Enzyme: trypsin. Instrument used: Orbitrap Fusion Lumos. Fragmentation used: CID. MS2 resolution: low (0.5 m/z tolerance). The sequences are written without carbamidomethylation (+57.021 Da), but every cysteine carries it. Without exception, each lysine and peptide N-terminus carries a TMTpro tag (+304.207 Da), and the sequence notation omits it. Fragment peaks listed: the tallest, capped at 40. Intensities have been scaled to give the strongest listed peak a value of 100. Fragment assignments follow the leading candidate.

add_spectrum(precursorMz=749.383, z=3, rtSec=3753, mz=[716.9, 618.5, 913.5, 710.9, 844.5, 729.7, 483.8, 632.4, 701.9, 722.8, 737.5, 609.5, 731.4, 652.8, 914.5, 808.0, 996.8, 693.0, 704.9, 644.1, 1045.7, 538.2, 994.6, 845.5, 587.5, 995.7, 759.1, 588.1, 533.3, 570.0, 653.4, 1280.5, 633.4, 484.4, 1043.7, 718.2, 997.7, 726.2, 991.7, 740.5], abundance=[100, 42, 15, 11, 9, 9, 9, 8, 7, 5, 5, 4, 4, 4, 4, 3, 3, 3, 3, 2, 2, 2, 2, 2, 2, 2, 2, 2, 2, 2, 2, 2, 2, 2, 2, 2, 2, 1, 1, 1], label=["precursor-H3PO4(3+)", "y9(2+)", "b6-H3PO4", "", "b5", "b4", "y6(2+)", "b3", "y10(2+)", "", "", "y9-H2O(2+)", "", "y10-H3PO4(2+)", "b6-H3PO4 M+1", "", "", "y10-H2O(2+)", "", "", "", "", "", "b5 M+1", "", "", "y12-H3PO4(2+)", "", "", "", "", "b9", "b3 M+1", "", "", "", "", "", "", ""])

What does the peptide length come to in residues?
15 amino acid residues.

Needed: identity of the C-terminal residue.
The residue is arginine (R).

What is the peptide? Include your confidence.
1. EVVPDS[Phospho]PGDKGSTNR: almost certain, 98%

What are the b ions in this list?
b3, b4, b5 and b9.

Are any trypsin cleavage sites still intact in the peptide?
Total missed: 1 (after K10).

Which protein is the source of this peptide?
Microtubule-associated protein 1A (Map1a, P34926), residues 593 to 607; the same sequence is also encoded elsewhere (other genes: 2).

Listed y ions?
y6, y9 and y10.